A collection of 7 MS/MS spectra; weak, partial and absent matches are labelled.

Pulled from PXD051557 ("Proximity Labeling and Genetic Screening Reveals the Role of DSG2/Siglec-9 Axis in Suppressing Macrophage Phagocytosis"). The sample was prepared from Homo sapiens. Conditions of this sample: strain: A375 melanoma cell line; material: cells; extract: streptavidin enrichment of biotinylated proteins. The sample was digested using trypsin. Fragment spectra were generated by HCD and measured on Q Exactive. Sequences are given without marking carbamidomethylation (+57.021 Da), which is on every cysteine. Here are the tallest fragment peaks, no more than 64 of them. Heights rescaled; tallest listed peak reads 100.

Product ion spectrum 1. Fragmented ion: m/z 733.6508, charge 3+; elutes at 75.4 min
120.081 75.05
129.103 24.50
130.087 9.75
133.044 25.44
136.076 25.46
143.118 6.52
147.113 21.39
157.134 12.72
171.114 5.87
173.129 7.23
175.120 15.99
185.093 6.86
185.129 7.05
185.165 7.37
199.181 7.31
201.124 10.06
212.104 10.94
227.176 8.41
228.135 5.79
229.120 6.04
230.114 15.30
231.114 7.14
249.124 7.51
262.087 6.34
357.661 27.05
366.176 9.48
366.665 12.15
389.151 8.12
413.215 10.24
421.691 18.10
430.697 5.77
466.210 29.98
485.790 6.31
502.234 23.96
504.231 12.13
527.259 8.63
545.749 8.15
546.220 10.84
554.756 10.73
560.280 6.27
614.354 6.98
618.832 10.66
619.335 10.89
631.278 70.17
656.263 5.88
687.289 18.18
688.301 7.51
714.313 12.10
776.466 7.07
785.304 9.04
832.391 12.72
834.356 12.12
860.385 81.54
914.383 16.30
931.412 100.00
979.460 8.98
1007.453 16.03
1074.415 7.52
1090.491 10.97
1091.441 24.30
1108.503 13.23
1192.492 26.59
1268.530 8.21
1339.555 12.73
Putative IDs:
1. M(ox)TGT(-h2o)LETQFTCPFCNHEK - 30%
2. M(ox)T(-h2o)GTLETQFTCPFCNHEK - 25%
3. M(ox)TGTLET(-h2o)QFTCPFCNHEK - 25%
4. M(ox)TGTLE(-h2o)TQFTCPFCNHEK - 10%
Too few site-determining ions to place the modification firmly.
From protein: Transcription elongation factor 1 homolog (ELOF1, P60002); Location: 16-33
Fragment assignments (first sequence):
147.11 → y1
413.22 → y3
527.26 → y4
687.29 → y5
834.36 → y6
931.41 → y7
466.21 → y7^2+
1091.44 → y8
546.22 → y8^2+
1192.49 → y9
1339.56 → y10
389.15 → b4
502.23 → b5
631.28 → b6
860.39 → b8
1007.45 → b9
1108.50 → b10
1268.53 → b11
129.10 → y1-H2O
130.09 → y1-NH3
914.38 → y7-NH3
1074.42 → y8-NH3
185.09 → b2-CH4SO
714.31 → b7-H2O
1090.49 → b10-H2O
832.39 → a8
979.46 → a9
212.10 → int(TQ-H2O)
230.11 → int(TQ)
231.11 → int(FT-H2O)
249.12 → int(FT)
262.09 → int(TC)
656.26 → int(PFCNH)
785.30 → int(PFCNHE)
120.08 → imm F
133.04 → imm C(cam)

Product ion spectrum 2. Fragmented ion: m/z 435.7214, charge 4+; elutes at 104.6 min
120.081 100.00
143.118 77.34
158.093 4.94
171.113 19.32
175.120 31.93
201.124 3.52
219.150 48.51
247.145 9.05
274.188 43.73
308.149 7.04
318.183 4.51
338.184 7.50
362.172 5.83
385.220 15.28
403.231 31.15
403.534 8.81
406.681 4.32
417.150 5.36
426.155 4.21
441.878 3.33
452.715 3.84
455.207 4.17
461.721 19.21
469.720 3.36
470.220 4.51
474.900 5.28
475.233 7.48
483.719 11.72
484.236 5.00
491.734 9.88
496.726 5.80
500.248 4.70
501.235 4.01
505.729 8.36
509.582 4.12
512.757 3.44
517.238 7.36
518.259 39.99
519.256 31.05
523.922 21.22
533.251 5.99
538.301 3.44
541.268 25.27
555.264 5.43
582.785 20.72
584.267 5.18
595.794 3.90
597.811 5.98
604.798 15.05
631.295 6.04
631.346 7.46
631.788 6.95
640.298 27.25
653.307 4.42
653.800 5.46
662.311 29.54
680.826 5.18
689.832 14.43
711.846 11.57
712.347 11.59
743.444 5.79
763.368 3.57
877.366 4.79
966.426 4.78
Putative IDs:
1. AVFVDLEPTVIDEVR with a potassium ion in place of a proton (+37.956 Da); the site is not settled - 90%
Fragment assignments:
175.12 → y1
274.19 → y2
403.23 → y3
518.26 → y4
631.35 → y5
604.80 → y10^2+
662.31 → y11^2+
711.85 → y12^2+
171.11 → b2
318.18 → b3
158.09 → y1-NH3
385.22 → y3-H2O
500.25 → y4-H2O
501.24 → y4-NH3
595.79 → y10-H2O^2+
653.31 → y11-H2O^2+
653.80 → y11-NH3^2+
143.12 → a2
201.12 → int(TV)
219.15 → int(VF-CO)
247.15 → int(VF)
362.17 → int(FVD)
120.08 → imm F
712.35 → y12^2+ isotope

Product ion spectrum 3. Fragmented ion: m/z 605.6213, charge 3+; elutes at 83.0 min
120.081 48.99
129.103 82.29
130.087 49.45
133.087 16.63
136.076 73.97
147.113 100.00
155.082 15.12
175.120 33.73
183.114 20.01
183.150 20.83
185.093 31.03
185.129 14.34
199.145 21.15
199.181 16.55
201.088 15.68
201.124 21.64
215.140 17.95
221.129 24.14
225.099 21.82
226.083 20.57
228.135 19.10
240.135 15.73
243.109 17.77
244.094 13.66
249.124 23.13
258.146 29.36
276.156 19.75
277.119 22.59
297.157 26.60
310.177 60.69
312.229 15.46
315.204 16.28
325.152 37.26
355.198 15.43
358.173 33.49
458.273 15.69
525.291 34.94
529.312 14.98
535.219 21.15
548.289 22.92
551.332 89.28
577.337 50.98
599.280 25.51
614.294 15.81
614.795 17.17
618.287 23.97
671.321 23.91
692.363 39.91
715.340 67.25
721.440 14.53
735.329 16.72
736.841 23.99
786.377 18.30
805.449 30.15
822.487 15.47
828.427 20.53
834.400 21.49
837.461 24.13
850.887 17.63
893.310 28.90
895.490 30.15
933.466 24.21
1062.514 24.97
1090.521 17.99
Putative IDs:
1. INEMVHFDLPGQEER isolated at M+1 - 65%
2. IN(deam)EMVHFDLPGQEER - 5%
A deamidated peptide is hard to tell from a heavier isotope of the unmodified one.
Fragment assignments (first sequence):
175.12 → y1
618.29 → y5
715.34 → y6
358.17 → y6^2+
828.43 → y7
1090.52 → y9
614.29 → y10^2+
850.89 → y14^2+
228.14 → b2
120.08 → imm F
614.80 → y10^2+ isotope

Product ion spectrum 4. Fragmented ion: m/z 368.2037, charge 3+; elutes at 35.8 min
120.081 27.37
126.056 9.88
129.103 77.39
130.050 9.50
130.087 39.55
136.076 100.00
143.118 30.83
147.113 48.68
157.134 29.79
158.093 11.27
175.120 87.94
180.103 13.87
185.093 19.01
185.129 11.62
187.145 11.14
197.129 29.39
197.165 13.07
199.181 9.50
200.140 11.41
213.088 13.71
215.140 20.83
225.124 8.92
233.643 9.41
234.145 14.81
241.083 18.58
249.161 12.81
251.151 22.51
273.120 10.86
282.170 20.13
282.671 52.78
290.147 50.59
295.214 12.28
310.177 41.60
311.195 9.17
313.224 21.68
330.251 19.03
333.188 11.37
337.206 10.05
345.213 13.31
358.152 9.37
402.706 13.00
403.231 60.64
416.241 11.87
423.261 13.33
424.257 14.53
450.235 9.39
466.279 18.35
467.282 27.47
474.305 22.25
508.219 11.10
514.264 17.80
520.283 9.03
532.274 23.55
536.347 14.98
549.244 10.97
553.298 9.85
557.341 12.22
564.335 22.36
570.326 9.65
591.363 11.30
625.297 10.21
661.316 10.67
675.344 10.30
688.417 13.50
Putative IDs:
1. KALQEEIDR isolated at M+1 - 99%
From protein: Lysine-rich nucleolar protein 1 (KNOP1, Q1ED39); Location: 333-341
Fragment assignments:
175.12 → y1
290.15 → y2
403.23 → y3
532.27 → y4
661.32 → y5
200.14 → b2
313.22 → b3
570.33 → b5
158.09 → y1-NH3
273.12 → y2-NH3
514.26 → y4-H2O
295.21 → b3-H2O
424.26 → b4-NH3
553.30 → b5-NH3

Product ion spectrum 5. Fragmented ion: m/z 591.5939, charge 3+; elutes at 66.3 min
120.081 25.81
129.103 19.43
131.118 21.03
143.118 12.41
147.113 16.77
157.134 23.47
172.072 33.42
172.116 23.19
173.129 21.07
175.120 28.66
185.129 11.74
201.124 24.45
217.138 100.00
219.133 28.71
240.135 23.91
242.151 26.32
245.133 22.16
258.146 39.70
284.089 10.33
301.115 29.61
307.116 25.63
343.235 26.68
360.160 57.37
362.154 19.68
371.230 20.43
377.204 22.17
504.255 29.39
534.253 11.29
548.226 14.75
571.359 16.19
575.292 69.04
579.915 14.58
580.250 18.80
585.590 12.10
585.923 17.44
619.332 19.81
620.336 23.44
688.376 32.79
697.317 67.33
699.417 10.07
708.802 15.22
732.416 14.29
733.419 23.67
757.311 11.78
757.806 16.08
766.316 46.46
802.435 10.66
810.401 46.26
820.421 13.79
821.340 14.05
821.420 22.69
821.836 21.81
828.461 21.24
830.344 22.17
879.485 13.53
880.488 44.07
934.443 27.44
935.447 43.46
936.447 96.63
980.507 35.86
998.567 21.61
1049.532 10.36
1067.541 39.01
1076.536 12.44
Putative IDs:
1. LQDEIQNMKEEMAR plus a calcium ion in place of two protons (+37.947 Da), site not determined - 40%
Fragment assignments:
175.12 → y1
708.80 → y11^2+
766.32 → y12^2+
830.34 → y13^2+
242.15 → b2
757.31 → y12-H2O^2+
757.81 → y12-NH3^2+
821.34 → y13-H2O^2+
821.84 → y13-NH3^2+
585.59 → p-H2O^3+
585.92 → p-NH3^3+

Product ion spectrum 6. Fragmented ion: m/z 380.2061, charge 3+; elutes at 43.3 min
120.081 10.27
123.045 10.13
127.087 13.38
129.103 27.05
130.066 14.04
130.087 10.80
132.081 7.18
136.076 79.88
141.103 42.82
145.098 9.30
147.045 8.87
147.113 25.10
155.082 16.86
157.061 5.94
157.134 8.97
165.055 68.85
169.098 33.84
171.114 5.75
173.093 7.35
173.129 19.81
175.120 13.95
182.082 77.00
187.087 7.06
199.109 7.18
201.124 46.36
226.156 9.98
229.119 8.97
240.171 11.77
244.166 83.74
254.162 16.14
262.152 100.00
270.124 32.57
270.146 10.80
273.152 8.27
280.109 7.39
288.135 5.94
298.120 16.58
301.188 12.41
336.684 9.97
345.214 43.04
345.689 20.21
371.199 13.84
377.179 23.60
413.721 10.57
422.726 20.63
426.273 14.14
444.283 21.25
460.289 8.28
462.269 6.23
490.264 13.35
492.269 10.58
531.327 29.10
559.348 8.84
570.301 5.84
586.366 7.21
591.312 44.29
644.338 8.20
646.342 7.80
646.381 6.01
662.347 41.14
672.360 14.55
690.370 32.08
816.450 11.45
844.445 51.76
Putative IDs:
1. RPHTPTPGIY - 99%
From protein: Transformer-2 protein homolog beta (TRA2B, P62995); Location: 198-207; Peptide ends: one end was not made by the enzyme
Fragment assignments:
182.08 → y1
254.16 → b2
492.27 → b4
690.37 → b6
345.69 → b6^2+
844.45 → b8
422.73 → b8^2+
672.36 → b6-H2O
336.68 → b6-H2O^2+
413.72 → b8-H2O^2+
816.45 → a8
136.08 → imm Y

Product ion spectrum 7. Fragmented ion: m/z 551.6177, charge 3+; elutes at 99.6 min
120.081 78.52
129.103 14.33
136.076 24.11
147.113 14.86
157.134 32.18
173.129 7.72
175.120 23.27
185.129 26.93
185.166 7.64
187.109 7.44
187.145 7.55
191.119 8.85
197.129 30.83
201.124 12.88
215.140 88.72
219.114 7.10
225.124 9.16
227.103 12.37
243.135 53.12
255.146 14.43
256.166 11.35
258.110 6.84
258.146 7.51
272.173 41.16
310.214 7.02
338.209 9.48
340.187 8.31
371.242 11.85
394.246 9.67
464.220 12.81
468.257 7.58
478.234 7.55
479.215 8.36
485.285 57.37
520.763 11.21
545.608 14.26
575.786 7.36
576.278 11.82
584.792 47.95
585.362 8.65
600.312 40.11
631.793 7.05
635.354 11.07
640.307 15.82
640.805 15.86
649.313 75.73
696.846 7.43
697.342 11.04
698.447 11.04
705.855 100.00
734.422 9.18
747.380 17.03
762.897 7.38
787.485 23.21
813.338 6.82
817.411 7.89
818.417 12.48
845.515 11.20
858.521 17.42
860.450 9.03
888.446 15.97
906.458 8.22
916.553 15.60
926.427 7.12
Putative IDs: not identified